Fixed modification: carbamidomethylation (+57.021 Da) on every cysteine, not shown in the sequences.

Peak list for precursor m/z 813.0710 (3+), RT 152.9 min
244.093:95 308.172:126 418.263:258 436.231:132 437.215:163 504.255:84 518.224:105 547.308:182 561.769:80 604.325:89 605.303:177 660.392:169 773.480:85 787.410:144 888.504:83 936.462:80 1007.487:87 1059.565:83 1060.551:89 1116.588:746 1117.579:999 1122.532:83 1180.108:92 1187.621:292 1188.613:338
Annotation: 244.093 (internal DQ), 308.172 (b3), 418.263 (y4), 437.215 (b4), 504.255 (b10++), 518.224 (internal PSFAD), 547.308 (y5), 561.769 (b11++), 605.303 (b6), 660.392 (y6), 773.480 (y7), 888.504 (y8), 936.462 (b9), 1007.487 (b10), 1059.565 (y10), 1116.588 (y11), 1122.532 (b11), 1187.621 (y12)
Top candidate: GIHQ[+0.9840]PAPSFADQAGGNDLLETGIK
Confidence: 0.90
Molecular formula: C106H165N29O37
Monoisotopic mass: 2436.1921 Da
Error: -0.4 ppm
Share of listed intensity explained: 61%
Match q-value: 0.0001
Protein match: ATP synthase subunit beta (atpD, Q88BX4)
Neutral mass: 2436.191 Da
Order not fixed by the main ion series: G1-H3, P5-A6, P7-F9, G15-N16, T21-K24

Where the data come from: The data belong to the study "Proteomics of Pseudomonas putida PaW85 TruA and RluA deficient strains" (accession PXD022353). The sample under study is from Pseudomonas putida KT2440. The sample: strain: PaW85 (KT2440 isogenic); material: whole cells; genotype: rluA deletion; medium: M9 glucose + casamino acids; time: mid-log phase. Digestion of the proteins employed trypsin. Spectrometer: LTQ Orbitrap XL.